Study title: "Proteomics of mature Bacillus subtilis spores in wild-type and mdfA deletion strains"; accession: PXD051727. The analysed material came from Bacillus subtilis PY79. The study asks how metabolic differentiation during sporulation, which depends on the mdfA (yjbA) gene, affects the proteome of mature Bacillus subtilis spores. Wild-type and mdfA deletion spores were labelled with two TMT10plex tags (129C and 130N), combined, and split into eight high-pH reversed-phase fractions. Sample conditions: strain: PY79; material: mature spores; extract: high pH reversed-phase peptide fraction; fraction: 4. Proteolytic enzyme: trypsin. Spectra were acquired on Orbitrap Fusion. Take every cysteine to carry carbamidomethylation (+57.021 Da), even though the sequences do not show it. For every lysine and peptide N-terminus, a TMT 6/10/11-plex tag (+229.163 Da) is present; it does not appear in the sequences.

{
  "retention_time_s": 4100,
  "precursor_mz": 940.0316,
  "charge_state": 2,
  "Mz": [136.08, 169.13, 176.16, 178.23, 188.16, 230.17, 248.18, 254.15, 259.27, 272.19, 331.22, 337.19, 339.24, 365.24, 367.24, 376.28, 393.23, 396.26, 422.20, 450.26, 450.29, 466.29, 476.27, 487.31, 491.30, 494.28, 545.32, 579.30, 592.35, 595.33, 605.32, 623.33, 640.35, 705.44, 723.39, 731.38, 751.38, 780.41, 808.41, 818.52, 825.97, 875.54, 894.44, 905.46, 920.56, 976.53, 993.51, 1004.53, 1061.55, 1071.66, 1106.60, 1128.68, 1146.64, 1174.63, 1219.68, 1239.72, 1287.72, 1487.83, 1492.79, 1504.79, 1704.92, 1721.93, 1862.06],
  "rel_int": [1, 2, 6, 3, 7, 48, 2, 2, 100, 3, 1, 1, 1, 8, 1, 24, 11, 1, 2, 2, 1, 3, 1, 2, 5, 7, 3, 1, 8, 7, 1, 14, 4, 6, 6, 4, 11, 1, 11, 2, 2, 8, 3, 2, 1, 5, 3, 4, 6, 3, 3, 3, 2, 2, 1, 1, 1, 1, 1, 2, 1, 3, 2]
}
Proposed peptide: YTEQGPVGLLTDK (high)
Molecular formula: C79[13C]8H141N17[15N]2O26; Matched intensity: 56%; From protein: FMN-dependent NADH:quinone oxidoreductase 2 (azoR2, O32224); Protein positions: 127-139; Organism: Bacillus subtilis; Neutral mass: 1878.049 Da
Annotated peaks:
imm Y	136.08
tag ion	230.17
GPV internal	254.15
a(1)	365.24
PVGL internal	367.24
y(1)	376.28
b(1)	393.23
a(2)	466.29
b(2)-H2O	476.27
y(2)	491.30
b(2)	494.28
y(3)	592.35
a(3)	595.33
b(3)-H2O	605.32
b(3)	623.33
y(4)	705.44
a(4)	723.39
b(4)	751.38
a(5)	780.41
b(5)	808.41
y(5)	818.52
y(6)	875.54
b(6)	905.46
a(7)	976.53
b(7)	1004.53
b(8)	1061.55
y(8)	1071.66
y(9)	1128.68
a(9)	1146.64
b(9)	1174.63
y(10)-NH3	1239.72
b(10)	1287.72